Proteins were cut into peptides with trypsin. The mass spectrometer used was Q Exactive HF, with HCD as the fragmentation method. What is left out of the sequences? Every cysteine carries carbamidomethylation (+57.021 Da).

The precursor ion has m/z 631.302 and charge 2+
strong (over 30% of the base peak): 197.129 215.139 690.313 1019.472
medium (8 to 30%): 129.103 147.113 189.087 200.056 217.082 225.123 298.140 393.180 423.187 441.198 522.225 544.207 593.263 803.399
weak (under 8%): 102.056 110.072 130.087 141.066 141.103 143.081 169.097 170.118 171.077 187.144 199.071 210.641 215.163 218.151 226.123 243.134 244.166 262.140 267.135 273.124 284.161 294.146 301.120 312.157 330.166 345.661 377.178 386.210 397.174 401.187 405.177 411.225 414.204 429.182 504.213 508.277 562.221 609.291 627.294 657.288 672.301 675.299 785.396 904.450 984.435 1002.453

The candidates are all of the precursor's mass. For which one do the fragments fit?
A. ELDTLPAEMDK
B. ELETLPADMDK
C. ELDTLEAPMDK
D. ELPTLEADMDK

A
Matched b and y ions by option: 11 for A, 5 for B, 9 for C and 5 for D.

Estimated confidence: 99%
Annotation: a1+ = 102.056, y1-H2O+ = 129.103, y1-NH3+ = 130.087, int. PA-CO = 141.103, y1+ = 147.113, int. PA = 169.097, int. DT-CO = 189.087, int. DT-H2O = 199.071, a2+ = 215.139, int. DT = 217.082, b2-H2O+ = 225.123, b2+ = 243.134, y2+ = 262.140, int. PAE = 298.140, a3+ = 330.166, y6++ = 345.661, y3+ = 393.180, int. LPAE = 411.225, int. PAEM = 429.182, b4-H2O+ = 441.198, y4-H2O+ = 504.213, y4+ = 522.225, int. PAEMD = 544.207, y5+ = 593.263, y6-H2O+ = 672.301, y6+ = 690.313, y7-H2O+ = 785.396, y7+ = 803.399, y8+ = 904.450, y9-NH3+ = 1002.453, y9+ = 1019.472